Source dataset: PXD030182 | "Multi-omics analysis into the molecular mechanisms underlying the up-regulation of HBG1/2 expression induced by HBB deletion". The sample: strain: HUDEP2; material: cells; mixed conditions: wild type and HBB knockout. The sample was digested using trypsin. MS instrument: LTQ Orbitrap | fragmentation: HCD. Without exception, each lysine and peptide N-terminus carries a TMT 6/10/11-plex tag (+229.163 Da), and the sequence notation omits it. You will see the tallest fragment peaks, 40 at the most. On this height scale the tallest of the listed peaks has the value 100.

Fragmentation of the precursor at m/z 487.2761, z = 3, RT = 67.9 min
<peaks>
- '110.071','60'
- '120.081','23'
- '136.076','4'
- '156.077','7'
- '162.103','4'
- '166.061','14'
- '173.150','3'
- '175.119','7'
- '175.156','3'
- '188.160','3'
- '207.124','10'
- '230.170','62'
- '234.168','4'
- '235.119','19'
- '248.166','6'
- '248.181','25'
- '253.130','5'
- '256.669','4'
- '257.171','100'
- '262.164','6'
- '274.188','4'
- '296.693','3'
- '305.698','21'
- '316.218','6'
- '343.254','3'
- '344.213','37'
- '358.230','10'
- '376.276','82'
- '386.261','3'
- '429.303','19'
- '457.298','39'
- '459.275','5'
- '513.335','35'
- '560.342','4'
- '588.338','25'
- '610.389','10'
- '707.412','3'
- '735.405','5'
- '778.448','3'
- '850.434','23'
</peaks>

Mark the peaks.
376.276 -> y1 +K; 513.335 -> y2 +H; 257.171 -> y2 2+; 610.389 -> y3 +P; 305.698 -> y3 2+; 344.213 -> b1 +N; 457.298 -> b2 +I; 588.338 -> b3 +M; 735.405 -> b4 +F; 850.434 -> b5 +D; 316.218 -> a1; 429.303 -> a2; 560.342 -> a3; 707.412 -> a4; 207.124 -> int(PH-CO); 235.119 -> int(PH); 110.071 -> H immonium; 120.081 -> F immonium; 230.170 -> tag ion

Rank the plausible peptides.
* NIMFDPHK (confident)